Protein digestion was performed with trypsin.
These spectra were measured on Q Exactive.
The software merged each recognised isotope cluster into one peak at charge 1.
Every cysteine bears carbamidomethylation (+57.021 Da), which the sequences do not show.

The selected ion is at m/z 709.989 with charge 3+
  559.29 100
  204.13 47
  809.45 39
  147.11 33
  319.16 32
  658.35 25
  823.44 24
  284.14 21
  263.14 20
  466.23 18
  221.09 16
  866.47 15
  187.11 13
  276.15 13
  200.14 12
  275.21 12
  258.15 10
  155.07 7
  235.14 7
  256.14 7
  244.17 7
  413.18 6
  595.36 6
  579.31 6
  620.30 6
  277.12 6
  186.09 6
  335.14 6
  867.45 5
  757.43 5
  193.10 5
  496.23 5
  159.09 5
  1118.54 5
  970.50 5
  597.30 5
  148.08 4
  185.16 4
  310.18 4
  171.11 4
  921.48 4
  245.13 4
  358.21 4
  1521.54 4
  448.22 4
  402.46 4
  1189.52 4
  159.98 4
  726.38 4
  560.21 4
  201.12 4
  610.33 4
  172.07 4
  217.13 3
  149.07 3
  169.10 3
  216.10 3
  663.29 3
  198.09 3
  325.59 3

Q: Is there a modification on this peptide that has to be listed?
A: Yes. What should be reported: deamidation on N16.

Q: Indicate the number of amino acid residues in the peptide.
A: Length: 18 residues.

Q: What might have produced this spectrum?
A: YGNADGEYCKFPFLFN[Deamidated]GK
Confidence: high, 99%

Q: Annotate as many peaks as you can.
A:
- 147.11: y1
- 187.11: y2-NH3
- 193.10: a2
- 204.13: y2
- 221.09: b2
- 319.16: y3
- 335.14: b3
- 358.21: int PFL
- 448.22: y4-H2O
- 466.23: y4
- 560.21: b6-H2O
- 579.31: y5
- 726.38: y6
- 823.44: y7
- 970.50: y8

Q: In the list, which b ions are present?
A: b2 and b3.

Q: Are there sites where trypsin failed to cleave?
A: Cleavage was missed after K10, for a total of 1.